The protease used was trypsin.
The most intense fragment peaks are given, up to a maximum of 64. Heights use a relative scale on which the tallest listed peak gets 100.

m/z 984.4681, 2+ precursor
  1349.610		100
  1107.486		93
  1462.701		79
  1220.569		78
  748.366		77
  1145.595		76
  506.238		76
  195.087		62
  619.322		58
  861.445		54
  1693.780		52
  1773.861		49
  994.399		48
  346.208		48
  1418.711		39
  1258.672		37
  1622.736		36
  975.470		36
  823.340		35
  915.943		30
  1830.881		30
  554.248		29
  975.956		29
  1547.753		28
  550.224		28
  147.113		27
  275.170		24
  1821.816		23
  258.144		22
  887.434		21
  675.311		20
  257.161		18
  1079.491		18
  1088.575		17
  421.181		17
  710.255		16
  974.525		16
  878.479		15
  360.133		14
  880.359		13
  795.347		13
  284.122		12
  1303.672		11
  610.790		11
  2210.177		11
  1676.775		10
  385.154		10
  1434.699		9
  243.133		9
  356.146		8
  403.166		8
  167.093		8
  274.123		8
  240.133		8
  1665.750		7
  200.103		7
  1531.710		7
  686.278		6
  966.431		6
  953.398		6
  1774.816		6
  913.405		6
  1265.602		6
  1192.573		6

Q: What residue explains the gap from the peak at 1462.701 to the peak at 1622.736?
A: The gap is 160.035, which matches cysteine (C) with carbamidomethylation, residue mass 160.031.

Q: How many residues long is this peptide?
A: Number of residues: 17.

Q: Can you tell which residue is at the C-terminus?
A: Lysine [K].

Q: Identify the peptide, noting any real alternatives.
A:
  HGPEEC[+57.0215]LGNIIELC[+57.0215]AQK 99%

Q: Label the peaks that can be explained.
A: 147.113 [y1] | 167.093 [a2] | 195.087 [b2] | 200.103 [int AQ] | 243.133 [int IE] | 257.161 [y2-H2O] | 258.144 [y2-NH3] | 274.123 [int C[+57.0215]L] | 275.170 [y2] | 284.122 [int GPE] | 346.208 [y3] | 356.146 [int PEE] | 360.133 [int C[+57.0215]AQ] | 403.166 [b4-H2O] | 421.181 [b4] | 506.238 [y4] | 550.224 [b5] | 554.248 [b10²⁺] | 610.790 [b11²⁺] | 619.322 [y5] | 675.311 [b12²⁺] | 686.278 [int PEEC[+57.0215]LG] | 710.255 [b6] | 748.366 [y6] | 795.347 [a7] | 823.340 [b7] | 861.445 [y7] | 880.359 [b8] | 887.434 [y15²⁺] | 915.943 [y16²⁺] | 974.525 [y8] | 975.470 [precursor-H2O²⁺] | 975.956 [precursor-NH3²⁺] | 994.399 [b9] | 1079.491 [a10] | 1088.575 [y9] | 1107.486 [b10] | 1145.595 [y10] | 1192.573 [a11] | 1220.569 [b11] | 1258.672 [y11] | 1349.610 [b12] | 1418.711 [y12] | 1434.699 [a13] | 1462.701 [b13] | 1547.753 [y13] | 1622.736 [b14] | 1693.780 [b15] | 1773.861 [y15] | 1821.816 [b16] | 1830.881 [y16]

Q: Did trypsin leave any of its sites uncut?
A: Count: 0.

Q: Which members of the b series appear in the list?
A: b2, b4, b5, b6, b7, b8, b9, b10, b11, b12, b13, b14, b15 and b16.

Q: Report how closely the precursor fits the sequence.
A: The theoretical m/z is 984.4693, which gives an error of -1.2 ppm.

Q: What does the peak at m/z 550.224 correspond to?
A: m/z: 550.224 | Ion: b5 | Description: the first 5 residues (HGPEE), charge 1+